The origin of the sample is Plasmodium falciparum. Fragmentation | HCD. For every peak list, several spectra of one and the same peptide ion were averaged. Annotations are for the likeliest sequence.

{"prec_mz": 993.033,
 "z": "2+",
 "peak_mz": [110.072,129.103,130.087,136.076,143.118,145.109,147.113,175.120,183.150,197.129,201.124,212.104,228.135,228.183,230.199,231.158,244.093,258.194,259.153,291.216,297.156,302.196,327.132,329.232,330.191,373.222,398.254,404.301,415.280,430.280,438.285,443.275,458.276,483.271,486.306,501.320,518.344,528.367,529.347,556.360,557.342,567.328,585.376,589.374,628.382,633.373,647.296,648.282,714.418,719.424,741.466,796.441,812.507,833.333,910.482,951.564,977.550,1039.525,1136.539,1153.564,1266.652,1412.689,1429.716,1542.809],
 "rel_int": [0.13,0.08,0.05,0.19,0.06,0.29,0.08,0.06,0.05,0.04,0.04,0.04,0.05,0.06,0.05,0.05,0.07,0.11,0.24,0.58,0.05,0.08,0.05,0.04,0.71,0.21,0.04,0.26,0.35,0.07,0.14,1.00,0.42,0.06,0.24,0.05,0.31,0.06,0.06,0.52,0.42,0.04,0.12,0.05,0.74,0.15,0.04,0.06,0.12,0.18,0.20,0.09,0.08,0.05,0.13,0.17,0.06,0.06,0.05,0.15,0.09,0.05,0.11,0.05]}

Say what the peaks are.
291.216 (y1 +K[iTRAQ4plex]); 404.301 (y2 +L); 518.344 (y3 +N); 633.373 (y4 +D); 796.441 (y5 +Y); 910.482 (y6 +N); 1039.525 (y7 +E); 1153.564 (y8 +N); 1266.652 (y9 +L); 1429.716 (y10 +Y); 1542.809 (y11 +I); 259.153 (b1 +[iTRAQ4plex]-N); 330.191 (b2 +A); 443.275 (b3 +I); 556.360 (b4 +I); 719.424 (b5 +Y); 501.320 (y3-NH3); 1136.539 (y8-NH3); 1412.689 (y10-NH3); 231.158 (a1); 302.196 (a2); 415.280 (a3); 528.367 (a4); 228.135 (internal LN); 244.093 (internal NE); 136.076 (Y immonium); 145.109 (whole tag)

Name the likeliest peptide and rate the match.
[iTRAQ4plex]-NAIIYLNENYDNLK[iTRAQ4plex]
Probability: 99%
Close rivals: n/a

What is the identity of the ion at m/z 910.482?
Peak at m/z 910.482, assigned y6: the last 6 residues (NYDNLK), charge 1+.

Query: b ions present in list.
b1, b2, b3, b4 and b5.

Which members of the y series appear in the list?
y1, y2, y3, y4, y5, y6, y7, y8, y9, y10 and y11.